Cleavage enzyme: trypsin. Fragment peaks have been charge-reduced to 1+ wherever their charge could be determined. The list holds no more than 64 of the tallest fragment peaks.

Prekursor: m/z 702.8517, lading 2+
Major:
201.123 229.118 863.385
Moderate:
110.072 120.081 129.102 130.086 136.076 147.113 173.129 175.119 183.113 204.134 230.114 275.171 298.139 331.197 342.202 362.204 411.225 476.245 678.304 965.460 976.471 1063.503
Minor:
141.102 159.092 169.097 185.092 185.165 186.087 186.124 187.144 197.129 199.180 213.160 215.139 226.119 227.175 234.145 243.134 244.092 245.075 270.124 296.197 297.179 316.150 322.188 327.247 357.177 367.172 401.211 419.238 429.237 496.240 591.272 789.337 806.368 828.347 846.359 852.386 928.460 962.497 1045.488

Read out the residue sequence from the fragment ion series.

Given a precursor m/z of 702.8517 and a charge of 2+, the neutral mass equals 1403.689 Da.

y series read C-terminus first; origin at water plus a proton (19.018):
y1 147.113: +128.095 = K
y2 204.134: +57.021 = G
y3 275.171: +71.037 = A
y4 362.204: +87.033 = S
y5 476.245: +114.041 = N
y6 591.272: +115.027 = D
y7 678.304: +87.032 = S
y8 806.368: +128.064 = Q
y9 863.385: +57.017 = G
y10 976.471: +113.086 = L/I
y11 1063.503: +87.032 = S
MH+ minus the last y ion: 341.19 = an unread stretch

b ladder, read from the N-terminal end, beginning with a proton (1.007):
b2 229.118: +228.111 = a gap that may be D + L/I, or E + V, or M + P (this step gives no order)
b3 342.202: +113.084 = L/I
b4 429.237: +87.035 = S

Putting the steps together: <gap 228.111>LSLGQSDNSAGK. This is not a full sequence. Each L may be isoleucine.

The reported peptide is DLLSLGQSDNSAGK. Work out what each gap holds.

DL accounts for the 228.111 gap (calc. 228.111).
Its calculated mass is 1403.689 Da, and the precursor gives 1403.689.

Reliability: very strong
Peak identities:
129.102  y1-H2O
130.086  y1-NH3
147.113  y1
186.087  internal GQ
186.124  y2-H2O
199.180  internal LL-CO
201.123  a2
204.134  y2
227.175  internal LL
229.118  b2
275.171  y3
342.202  b3
362.204  y4
411.225  b4-H2O
429.237  b4
476.245  y5
591.272  y6
678.304  y7
789.337  y8-NH3
806.368  y8
846.359  y9-NH3
863.385  y9
976.471  y10
1045.488  y11-H2O
1063.503  y11